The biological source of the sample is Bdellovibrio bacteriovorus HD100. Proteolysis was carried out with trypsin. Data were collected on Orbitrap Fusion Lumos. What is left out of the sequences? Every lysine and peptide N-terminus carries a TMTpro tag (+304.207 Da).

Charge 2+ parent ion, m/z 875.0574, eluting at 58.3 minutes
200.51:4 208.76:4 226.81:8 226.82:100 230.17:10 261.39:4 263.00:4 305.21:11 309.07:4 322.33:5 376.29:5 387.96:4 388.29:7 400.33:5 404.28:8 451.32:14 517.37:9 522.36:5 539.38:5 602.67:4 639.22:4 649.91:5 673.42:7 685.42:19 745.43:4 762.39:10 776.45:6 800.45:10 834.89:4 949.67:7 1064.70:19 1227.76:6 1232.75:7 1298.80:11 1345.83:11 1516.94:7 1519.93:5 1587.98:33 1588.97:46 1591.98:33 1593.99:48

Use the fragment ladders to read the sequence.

The precursor, m/z 875.0574 with charge state 2+, has neutral mass 1748.100 Da.

y series from the C-terminal end, starting value H2O + H+ (19.018):
y1 451.32: +432.30 = K(+304.21)
y2 522.36: +71.04 = A
y3 685.42: +163.06 = Y
y4 800.45: +115.03 = D
y5 1232.75: +432.30 = K(+304.21)
y6 1345.83: +113.08 = L/I
From the last y ion to the whole peptide (MH+): 403.28 = V with the terminal +304.21

Beginning at a proton (1.007), read the b ions from the N-terminus:
b1 404.28: +403.27 = V with the terminal +304.21
b2 517.37: +113.09 = L/I
b3 949.67: +432.30 = K(+304.21)
b4 1064.70: +115.03 = D
b5 1227.76: +163.06 = Y
b6 1298.80: +71.04 = A
Mass difference, last b ion to MH+ minus H2O: 432.30 = K(+304.21)

This spectrum was matched to VLKDYAK, which has a computed mass of 1748.102 Da. The steps do not tell L from I, so the letters chosen there are not shown by the ladders.

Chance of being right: 0.99
Annotation:
  305.21 whole tag
  376.29 a1
  404.28 b1
  451.32 y1
  517.37 b2
  522.36 y2
  649.91 b6^2
  673.42 y6^2
  685.42 y3
  800.45 y4
  949.67 b3
  1064.70 b4
  1227.76 b5
  1232.75 y5
  1298.80 b6
  1345.83 y6